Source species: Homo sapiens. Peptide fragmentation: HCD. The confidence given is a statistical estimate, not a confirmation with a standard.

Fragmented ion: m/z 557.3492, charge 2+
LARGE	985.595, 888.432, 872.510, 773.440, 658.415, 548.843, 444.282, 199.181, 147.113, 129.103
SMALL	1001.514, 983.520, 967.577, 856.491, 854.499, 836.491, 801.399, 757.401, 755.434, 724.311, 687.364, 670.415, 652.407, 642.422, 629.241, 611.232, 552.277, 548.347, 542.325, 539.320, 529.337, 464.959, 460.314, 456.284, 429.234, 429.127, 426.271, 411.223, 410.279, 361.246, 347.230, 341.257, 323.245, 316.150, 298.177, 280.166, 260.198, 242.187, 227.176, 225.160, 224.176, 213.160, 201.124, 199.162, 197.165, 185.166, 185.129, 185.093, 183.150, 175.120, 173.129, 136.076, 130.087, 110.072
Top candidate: KLVDTLPSIK
P(correct): 0.99
Elemental formula: C51H92N12O15 | Calculated monoisotopic mass: 1112.6805 Da | Cleavages seen: 8 of 9 | Protein match: Carbonic anhydrase 5B, mitochondrial (CA5B, Q9Y2D0) | Residues: 195-204 | Organism: Homo sapiens | Observed mass: 1112.684 Da
What each peak is: y1-H2O 129.10; y1-NH3 130.09; y1 147.11; int(SI-CO) 173.13; int(PS) 185.09; int(LV-CO) 185.17; int(SI) 201.12; int(LV) 213.16; b2-H2O 224.18; b2-NH3 225.16; b2 242.19; y2 260.20; int(LPS-H2O) 280.17; int(LPS) 298.18; int(VDT) 316.15; b3-H2O 323.25; b3 341.26; y3 347.23; y4-H2O 426.27; int(LVDT) 429.23; y4 444.28; b4 456.28; b5-H2O 539.32; p-H2O++ 548.35; a6 642.42; b6-H2O 652.41; y6 658.42; b6 670.42; y7-H2O 755.43; y7 773.44; b8-H2O 836.49; b8 854.50; y8 872.51; b9 967.58; y9 985.60